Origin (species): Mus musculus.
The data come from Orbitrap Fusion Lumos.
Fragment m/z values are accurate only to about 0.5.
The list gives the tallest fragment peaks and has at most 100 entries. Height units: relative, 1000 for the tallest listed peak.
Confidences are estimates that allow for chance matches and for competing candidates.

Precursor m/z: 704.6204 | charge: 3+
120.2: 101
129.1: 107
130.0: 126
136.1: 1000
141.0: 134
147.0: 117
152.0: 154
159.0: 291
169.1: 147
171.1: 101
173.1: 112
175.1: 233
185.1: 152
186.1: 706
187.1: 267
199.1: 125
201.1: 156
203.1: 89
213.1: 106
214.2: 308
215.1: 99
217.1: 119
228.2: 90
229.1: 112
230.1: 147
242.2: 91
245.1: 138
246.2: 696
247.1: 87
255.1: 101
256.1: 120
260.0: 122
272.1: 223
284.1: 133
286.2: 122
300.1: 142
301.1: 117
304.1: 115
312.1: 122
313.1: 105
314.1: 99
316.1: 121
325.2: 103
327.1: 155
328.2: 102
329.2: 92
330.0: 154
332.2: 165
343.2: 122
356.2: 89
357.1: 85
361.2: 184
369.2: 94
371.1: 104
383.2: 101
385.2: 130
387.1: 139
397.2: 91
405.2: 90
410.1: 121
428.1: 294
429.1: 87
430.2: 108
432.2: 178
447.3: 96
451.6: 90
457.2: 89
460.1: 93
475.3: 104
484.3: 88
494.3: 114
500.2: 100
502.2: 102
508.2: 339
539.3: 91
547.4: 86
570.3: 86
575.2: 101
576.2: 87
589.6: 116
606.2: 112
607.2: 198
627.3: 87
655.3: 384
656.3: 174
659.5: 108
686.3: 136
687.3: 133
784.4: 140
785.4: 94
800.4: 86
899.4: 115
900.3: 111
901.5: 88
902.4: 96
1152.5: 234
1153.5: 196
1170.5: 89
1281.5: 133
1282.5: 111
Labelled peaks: 120.2 -> immonium F; 175.1 -> y1; 186.1 -> a2; 214.2 -> b2; 229.1 -> y2-NH3; 246.2 -> y2; 327.1 -> b3; 361.2 -> y3; 457.2 -> b9-H3PO4(2+); 494.3 -> b4; 508.2 -> y4; 607.2 -> b11(2+); 655.3 -> y5; 656.3 -> y5 M+1; 659.5 -> y11(2+); 784.4 -> y6; 899.4 -> y7
Candidate peptides: {"NVLS(+79.97)DSVESSDDEFFDAR": "unlikely", "NVLSDSVES(+79.97)SDDEFFDAR": "unlikely", "NVLSDS(+79.97)VESSDDEFFDAR": "unlikely", "NVLSDSVESS(+79.97)DDEFFDAR": "unlikely"}
Protein match: Membrane-associated phosphatidylinositol transfer protein 3 (Pitpnm3, Q3UHE1)